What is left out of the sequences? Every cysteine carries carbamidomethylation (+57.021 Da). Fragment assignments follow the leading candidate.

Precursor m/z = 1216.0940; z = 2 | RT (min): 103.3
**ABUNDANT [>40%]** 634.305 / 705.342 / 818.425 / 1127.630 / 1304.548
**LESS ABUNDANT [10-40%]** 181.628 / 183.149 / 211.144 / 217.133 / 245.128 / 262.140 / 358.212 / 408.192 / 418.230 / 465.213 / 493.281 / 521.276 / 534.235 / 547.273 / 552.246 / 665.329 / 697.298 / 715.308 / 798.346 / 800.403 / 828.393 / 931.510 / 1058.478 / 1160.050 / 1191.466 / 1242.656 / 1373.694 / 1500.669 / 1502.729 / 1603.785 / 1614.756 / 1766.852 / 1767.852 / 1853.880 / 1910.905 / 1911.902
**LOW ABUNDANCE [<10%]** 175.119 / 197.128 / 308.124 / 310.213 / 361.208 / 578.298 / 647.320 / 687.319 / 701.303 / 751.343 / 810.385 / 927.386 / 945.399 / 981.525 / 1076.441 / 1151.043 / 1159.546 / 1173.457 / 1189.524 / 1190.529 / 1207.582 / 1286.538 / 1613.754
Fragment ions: {"262.140": "y2+", "361.208": "y3+", "418.230": "y4+", "547.273": "y5+", "634.305": "y6+", "705.342": "y7+", "818.425": "y8+", "931.510": "y9+", "1127.630": "y11+", "1242.656": "y12+", "1373.694": "y13+", "1502.729": "y14+", "1603.785": "y15+", "1766.852": "y16+", "1853.880": "y17+", "1910.905": "y18+", "1159.546": "y21++", "211.144": "b2+", "358.212": "b3+", "521.276": "b4+", "578.298": "b5+", "665.329": "b6+", "828.393": "b7+", "1058.478": "b9+", "1189.524": "b10+", "1304.548": "b11+", "1500.669": "b13+", "1613.754": "b14+", "1151.043": "y21-NH3++", "647.320": "b6-H2O+", "810.385": "b7-H2O+", "1286.538": "b11-H2O+", "183.149": "a2+", "493.281": "a4+", "800.403": "a7+", "1207.582": "prec-NH3++", "197.128": "int. PV", "217.133": "int. PF-CO", "245.128": "int. PF", "308.124": "int. YGS", "310.213": "int. PVI", "408.192": "int. PFY", "465.213": "int. PFYG", "552.246": "int. PFYGS", "715.308": "int. PFYGSY", "1160.050": "y21++ 13C", "1190.529": "b10+ 13C", "1614.756": "b14+ 13C", "1767.852": "y16+ 13C", "1911.902": "y18+ 13C"}
Assignment: IPFYGSYTEMDPVIIASEGVDK
Probability correct: 99%
Calculated monoisotopic mass: 2430.1665 Da | Precursor mass error: +2.9 ppm | Intensity explained: 88% | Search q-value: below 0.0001

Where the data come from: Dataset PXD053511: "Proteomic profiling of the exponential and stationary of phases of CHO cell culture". The biological material was derived from Cricetulus griseus. Sample conditions: strain: CHO-K1GS (non-antibody producing); material: cell pellet; medium: CD FortiCHO with 4 mM L-glutamine; treatment: cycloheximide before harvest; dose: 100 µg/ml for 5 min; time: 96 h (exponential phase). For digestion, trypsin was used. Spectra from Orbitrap Eclipse, fragmentation method HCD.